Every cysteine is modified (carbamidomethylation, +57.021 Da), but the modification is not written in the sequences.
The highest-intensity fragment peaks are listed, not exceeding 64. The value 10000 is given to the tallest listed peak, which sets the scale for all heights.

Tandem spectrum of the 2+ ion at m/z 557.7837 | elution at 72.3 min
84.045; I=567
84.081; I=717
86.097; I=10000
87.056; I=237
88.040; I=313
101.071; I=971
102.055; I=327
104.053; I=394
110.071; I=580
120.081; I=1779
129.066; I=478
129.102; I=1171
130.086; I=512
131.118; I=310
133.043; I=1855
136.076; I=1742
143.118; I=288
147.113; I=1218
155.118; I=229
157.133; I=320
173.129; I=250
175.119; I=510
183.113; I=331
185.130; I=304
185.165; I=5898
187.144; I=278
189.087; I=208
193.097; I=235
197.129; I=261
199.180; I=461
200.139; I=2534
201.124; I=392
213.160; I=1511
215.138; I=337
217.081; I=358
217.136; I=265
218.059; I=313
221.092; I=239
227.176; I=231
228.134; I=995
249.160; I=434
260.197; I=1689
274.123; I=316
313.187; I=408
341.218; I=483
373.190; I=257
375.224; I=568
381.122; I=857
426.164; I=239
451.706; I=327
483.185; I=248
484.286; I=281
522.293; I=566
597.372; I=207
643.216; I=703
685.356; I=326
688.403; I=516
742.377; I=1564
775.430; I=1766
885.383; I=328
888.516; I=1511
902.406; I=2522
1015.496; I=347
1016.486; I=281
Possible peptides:
1) VLCGYFDLK: near certain, 99%
Formula: C52H79N11O14S; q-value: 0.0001; From protein: Ankyrin repeat protein 1 (GL50803_0014859, A8B5K6); Protein positions: 117-125; Taxon: Giardia intestinalis
Fragment ions: 86.097 -> L/I immonium | 185.165 -> a(2) | 902.406 -> y(7) | 133.043 -> C(cam) immonium | 120.081 -> F immonium | 136.076 -> Y immonium | 260.197 -> y(2) | 742.377 -> y(6) | 213.160 -> b(2) | 147.113 -> y(1) | 129.102 -> y(1)-18 | 381.122 -> CGY internal | 84.081 -> K-17 immonium | 375.224 -> y(3) | 522.293 -> y(4) | 130.086 -> y(1)-17 | 1015.496 -> y(8) | 885.383 -> y(7)-17 | 451.706 -> y(7)^2+ | 685.356 -> y(5) | 274.123 -> LC internal | 88.040 -> D immonium | 218.059 -> CG internal | 373.190 -> b(3) | 483.185 -> GYFD internal | 221.092 -> GY internal | 426.164 -> YFD internal | 193.097 -> GY-28 internal

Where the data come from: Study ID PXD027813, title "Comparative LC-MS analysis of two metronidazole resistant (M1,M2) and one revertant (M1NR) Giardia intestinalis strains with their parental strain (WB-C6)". In terms of species, the sample is from Giardia lamblia ATCC 50803. Experimental condition: material: trophozoite cells; medium: TYI-S-33; strain: WB-C6; genotype: parental, metronidazole sensitive. Digest: trypsin. Instrument: Q Exactive Plus; fragmentation: HCD.